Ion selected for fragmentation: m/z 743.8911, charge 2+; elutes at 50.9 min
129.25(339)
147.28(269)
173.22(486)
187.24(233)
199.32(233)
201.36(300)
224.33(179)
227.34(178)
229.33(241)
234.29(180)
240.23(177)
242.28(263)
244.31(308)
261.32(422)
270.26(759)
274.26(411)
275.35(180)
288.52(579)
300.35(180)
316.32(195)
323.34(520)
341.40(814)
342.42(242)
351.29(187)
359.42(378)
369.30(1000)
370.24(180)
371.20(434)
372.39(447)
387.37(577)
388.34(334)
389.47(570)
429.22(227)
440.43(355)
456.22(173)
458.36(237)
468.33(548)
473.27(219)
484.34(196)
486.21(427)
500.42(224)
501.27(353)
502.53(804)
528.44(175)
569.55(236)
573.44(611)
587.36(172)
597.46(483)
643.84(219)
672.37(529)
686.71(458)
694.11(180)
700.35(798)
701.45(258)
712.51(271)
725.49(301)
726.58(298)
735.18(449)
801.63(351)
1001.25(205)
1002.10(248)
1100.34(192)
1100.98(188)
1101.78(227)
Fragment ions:
* 147.28 = y1
* 261.32 = y2
* 389.47 = y3
* 502.53 = y4
* 573.44 = y5
* 672.37 = y6
* 801.63 = y7
* 1100.98 = y10
* 187.24 = b2
* 288.52 = b3
* 387.37 = b4
* 486.21 = b5
* 129.25 = y1-H2O
* 484.34 = y4-H2O
* 270.26 = b3-H2O
* 369.30 = b4-H2O
* 468.33 = b5-H2O
* 597.46 = b6-H2O
* 458.36 = a5
* 587.36 = a6
* 735.18 = prec-H2O(2+)
* 370.24 = b4-H2O M+1
First choice: EGTVVEAEVALQNK
Certainty: 0.99
Mods: none
Formula: C63H107N17O24
Mass error: +0.1 ppm
Backbone bonds with an ion: 11 of 13
Taxon: Mus musculus
Measured neutral mass: 1485.768 Da
Order not fixed by the main ion series: E1-G2, E6-A7

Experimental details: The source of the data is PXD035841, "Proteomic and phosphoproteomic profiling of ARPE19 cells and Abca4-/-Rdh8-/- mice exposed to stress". The study covers Homo sapiens and Mus musculus. Conditions of this sample: genotype: Abca4-/-Rdh8-/- double knockout; material: retina. Protease used: trypsin. Fragmentation by HCD; spectra measured on Orbitrap Fusion Lumos. Fragment masses are of low resolution, good to about 0.5 m/z.